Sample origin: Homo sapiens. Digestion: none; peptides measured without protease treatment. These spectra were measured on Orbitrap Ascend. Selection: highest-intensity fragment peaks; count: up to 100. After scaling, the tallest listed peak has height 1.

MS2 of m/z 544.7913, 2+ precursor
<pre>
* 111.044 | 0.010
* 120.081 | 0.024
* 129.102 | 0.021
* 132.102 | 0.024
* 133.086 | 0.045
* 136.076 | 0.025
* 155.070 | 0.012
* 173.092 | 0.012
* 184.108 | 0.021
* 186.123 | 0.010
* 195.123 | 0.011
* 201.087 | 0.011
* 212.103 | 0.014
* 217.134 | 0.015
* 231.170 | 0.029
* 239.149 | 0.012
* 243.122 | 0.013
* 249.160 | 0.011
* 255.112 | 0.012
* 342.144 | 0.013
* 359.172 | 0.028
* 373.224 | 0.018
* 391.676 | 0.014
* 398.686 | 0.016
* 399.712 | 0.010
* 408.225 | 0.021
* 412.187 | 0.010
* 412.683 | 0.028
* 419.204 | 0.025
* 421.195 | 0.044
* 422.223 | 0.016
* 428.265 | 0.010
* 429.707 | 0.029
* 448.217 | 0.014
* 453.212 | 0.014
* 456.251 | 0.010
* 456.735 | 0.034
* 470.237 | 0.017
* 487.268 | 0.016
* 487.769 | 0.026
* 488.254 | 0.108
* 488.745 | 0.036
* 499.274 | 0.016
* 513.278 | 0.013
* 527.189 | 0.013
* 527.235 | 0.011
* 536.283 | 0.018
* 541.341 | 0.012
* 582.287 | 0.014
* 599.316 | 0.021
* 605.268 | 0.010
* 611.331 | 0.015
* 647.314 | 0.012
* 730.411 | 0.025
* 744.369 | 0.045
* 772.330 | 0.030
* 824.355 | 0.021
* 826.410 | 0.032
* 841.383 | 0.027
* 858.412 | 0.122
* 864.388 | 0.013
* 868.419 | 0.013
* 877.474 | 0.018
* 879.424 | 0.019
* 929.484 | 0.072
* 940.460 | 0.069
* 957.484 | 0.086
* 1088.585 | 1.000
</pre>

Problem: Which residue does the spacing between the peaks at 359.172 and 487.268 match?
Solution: Delta = 128.096; match: lysine (K) (residue mass 128.095).

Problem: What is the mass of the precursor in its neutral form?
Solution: 1087.568 Da, from (m/z − 1.00728) × 2.

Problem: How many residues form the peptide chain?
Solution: Number of residues: 9.

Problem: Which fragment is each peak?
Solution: {"132.10": "y1", "231.17": "y2", "730.41": "y6", "877.47": "y7", "487.77": "y8^2", "212.10": "b2", "359.17": "b3", "487.27": "b4", "744.37": "b6", "858.41": "b7", "429.71": "b7^2", "957.48": "b8", "342.14": "b3-17", "470.24": "b4-17", "841.38": "b7-17", "421.20": "b7-17^2", "940.46": "b8-17", "184.11": "a2", "929.48": "a8", "536.28": "parent-17^2", "373.22": "internal-PFK", "120.08": "imm F"}

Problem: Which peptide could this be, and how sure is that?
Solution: NPFKQENVL
P(correct): 0.99

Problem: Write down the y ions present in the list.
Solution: y1, y2, y6, y7 and y8.

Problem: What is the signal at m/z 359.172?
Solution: m/z 359.172 is identified as b3, representing the first 3 residues (NPF), charge 1+.

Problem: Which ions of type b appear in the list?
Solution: b2, b3, b4, b6, b7 and b8.

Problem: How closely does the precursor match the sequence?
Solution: Calculation gives m/z 544.7904, hence an error of +1.7 ppm.